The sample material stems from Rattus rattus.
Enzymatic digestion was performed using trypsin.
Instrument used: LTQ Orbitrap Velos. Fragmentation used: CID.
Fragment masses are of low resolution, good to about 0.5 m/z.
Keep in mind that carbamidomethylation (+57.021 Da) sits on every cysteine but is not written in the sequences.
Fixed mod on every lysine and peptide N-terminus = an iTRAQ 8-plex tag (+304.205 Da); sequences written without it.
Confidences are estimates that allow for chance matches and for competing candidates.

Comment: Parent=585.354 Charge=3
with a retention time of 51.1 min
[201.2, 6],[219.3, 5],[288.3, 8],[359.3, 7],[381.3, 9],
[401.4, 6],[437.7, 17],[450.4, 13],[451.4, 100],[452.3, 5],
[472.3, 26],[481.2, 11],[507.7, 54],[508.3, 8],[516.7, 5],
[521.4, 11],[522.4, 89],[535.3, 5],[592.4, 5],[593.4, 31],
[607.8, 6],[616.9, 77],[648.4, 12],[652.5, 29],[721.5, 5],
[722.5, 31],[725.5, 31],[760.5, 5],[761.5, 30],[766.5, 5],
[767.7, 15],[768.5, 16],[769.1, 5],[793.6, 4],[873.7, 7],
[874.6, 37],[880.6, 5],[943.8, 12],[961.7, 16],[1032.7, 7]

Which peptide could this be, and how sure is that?
1. TELLLSAEAAK [0.99]

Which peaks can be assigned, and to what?
451.4: y1
522.4: y2
616.9: b9^2
507.7: b7-H2O^2
874.6: b5
722.5: y4
593.4: y3
761.5: b4
652.5: b10^2
472.3: b6-H2O^2
437.7: b5^2
961.7: b6
648.4: b3
481.2: b6^2
381.3: b4^2
1032.7: b7
880.6: y6
535.3: b2
452.3: y1 isotope
793.6: y5

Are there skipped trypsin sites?
No site was missed.

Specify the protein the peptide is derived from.
Early endosome antigen 1 (Eea1, A0A8I6AIN6, Rattus norvegicus), residues 795 to 805.

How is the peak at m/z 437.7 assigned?
The peak at m/z 437.7 comes from b5^2, that is, the first 5 residues (TELLL), charge 2+.

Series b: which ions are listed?
b2, b3, b4, b5, b6, b7, b9 and b10.